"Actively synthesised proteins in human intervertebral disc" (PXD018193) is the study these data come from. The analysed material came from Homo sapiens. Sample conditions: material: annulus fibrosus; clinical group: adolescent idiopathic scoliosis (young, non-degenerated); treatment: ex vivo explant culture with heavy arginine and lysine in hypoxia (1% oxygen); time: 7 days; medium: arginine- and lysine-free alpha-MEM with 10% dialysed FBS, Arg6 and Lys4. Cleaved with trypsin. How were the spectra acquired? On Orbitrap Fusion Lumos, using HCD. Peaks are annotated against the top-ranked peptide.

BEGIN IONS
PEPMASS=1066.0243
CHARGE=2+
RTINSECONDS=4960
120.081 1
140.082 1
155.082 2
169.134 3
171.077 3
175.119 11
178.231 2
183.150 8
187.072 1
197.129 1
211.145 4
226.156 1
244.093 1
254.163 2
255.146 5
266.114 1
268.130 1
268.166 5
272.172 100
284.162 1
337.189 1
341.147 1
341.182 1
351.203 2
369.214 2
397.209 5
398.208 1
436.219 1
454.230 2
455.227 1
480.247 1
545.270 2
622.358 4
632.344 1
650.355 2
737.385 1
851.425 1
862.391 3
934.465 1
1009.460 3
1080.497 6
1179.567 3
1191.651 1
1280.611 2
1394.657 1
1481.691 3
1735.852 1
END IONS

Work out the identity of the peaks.
175.119 (y1), 272.172 (y2), 545.270 (y5), 862.391 (y8), 1009.460 (y9), 1080.497 (y10), 1179.567 (y11), 1280.611 (y12), 1394.657 (y13), 1481.691 (y14), 211.145 (b2), 268.166 (b3), 397.209 (b4), 454.230 (b5), 650.355 (b7), 737.385 (b8), 851.425 (b9), 254.163 (y2-H2O), 255.146 (y2-NH3), 436.219 (b5-H2O), 632.344 (b7-H2O), 934.465 (b10-H2O), 183.150 (a2), 369.214 (a4), 622.358 (a7), 155.082 (int GP), 169.134 (int PV-CO), 187.072 (int GE), 197.129 (int PV), 244.093 (int GEG), 284.162 (int PVS), 341.147 (int GEGP), 341.182 (int GPVS), 398.208 (int PVSN), 120.081 (F immonium)

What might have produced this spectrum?
PLGEGPVSNTVAFSTESADPR (0.99)

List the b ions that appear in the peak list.
b2, b3, b4, b5, b7, b8 and b9.